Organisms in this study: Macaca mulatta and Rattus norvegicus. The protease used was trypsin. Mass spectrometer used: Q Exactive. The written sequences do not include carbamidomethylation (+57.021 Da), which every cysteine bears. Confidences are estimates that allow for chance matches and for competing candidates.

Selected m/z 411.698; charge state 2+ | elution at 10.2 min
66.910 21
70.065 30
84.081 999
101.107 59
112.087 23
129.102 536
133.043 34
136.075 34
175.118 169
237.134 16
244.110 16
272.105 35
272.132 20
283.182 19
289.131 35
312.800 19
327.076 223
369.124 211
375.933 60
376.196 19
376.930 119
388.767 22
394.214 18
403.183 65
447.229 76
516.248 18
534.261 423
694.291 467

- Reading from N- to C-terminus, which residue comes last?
  Arginine [R].

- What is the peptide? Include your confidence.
  KCSASNR 99%

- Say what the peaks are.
  84.081 imm K-NH3; 101.107 a1; 112.087 imm R-NH3; 133.043 imm C(cam); 175.118 y1; 272.105 b2-NH3; 272.132 y2-NH3; 289.131 b2; 376.196 y3; 403.183 precursor-NH3++; 447.229 y4; 516.248 y5-H2O; 534.261 y5; 694.291 y6

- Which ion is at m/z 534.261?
  The ion y5 gives the peak at m/z 534.261; it corresponds to the last 5 residues (SASNR), charge 1+.

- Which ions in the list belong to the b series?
  b2.